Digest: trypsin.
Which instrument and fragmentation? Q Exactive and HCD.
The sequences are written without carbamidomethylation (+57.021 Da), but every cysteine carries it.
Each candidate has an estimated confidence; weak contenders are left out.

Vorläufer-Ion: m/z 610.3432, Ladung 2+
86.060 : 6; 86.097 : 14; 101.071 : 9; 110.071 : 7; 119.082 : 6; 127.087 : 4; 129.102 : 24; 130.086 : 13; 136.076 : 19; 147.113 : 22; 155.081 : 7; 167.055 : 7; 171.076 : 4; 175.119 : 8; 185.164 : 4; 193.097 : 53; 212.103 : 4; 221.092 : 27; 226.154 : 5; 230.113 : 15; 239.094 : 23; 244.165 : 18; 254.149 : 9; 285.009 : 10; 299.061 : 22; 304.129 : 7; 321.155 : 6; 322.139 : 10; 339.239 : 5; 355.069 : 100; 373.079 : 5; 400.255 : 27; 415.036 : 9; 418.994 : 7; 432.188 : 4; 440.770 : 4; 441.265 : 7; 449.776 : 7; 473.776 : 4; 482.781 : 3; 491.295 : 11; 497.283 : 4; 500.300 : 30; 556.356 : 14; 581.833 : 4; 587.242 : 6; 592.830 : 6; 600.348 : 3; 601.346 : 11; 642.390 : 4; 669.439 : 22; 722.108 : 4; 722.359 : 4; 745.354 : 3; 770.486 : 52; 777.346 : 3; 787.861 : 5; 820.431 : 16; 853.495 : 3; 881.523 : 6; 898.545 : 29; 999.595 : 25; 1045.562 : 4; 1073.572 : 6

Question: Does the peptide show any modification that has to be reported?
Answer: None.

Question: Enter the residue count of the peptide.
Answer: A total of 11 residues.

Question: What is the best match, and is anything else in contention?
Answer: GYTQTLRPGVK
P(correct): 99%
Close rivals: n/a

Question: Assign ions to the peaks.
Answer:
  86.097 imm(L/I)
  101.071 imm(Q)
  127.087 int. PG-CO
  129.102 y1-H2O+
  130.086 y1-NH3+
  136.076 imm(Y)
  147.113 y1+
  155.081 int. PG
  193.097 a2+
  212.103 int. TQ-H2O
  221.092 b2+
  230.113 int. TQ
  254.149 int. PGV
  304.129 b3-H2O+
  322.139 b3+
  400.255 y4+
  432.188 b4-H2O+
  440.770 y8-H2O++
  441.265 y8-NH3++
  449.776 y8++
  491.295 y9-H2O++
  500.300 y9++
  556.356 y5+
  581.833 y10++
  669.439 y6+
  770.486 y7+
  820.431 b7+
  881.523 y8-NH3+
  898.545 y8+
  999.595 y9+
  1073.572 b10+

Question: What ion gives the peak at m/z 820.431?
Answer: The annotation at m/z 820.431 is b7+, which stands for the first 7 residues (GYTQTLR), charge 1+.